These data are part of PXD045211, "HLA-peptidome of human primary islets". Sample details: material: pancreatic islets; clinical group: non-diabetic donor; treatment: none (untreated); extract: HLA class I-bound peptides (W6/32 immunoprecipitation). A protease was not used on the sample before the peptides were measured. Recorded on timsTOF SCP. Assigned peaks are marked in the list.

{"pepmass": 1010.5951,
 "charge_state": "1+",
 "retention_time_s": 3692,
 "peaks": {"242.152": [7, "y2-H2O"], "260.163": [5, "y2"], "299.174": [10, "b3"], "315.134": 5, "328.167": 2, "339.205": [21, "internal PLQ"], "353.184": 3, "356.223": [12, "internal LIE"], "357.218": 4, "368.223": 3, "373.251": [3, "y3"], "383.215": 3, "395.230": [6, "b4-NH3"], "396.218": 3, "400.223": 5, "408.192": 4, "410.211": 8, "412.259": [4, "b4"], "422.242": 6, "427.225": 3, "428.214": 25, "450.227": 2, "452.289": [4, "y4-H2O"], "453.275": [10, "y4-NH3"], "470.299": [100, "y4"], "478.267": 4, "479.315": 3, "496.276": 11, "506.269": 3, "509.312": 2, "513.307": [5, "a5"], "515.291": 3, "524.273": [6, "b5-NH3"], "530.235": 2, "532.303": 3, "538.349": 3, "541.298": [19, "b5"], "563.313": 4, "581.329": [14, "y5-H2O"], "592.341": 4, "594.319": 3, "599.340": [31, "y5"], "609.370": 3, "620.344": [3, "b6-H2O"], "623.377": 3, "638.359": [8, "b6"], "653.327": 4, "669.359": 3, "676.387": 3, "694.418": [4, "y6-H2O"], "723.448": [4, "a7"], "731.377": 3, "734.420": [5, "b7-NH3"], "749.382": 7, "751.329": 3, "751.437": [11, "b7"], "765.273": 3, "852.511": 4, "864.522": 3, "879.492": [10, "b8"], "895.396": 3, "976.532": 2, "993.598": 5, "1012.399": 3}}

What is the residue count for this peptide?
Length: 9 residues.

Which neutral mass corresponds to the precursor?
1009.588 Da [(m/z − 1.00728) × 1].

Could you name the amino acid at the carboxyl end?
Leucine or isoleucine, written L/I.

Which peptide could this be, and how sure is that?
1) GQLIEPLQI (high, 99%)

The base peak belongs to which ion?
m/z 470.299: y4, the last 4 residues (PLQI), charge 1+.

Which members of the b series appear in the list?
b3, b4, b5, b6, b7 and b8.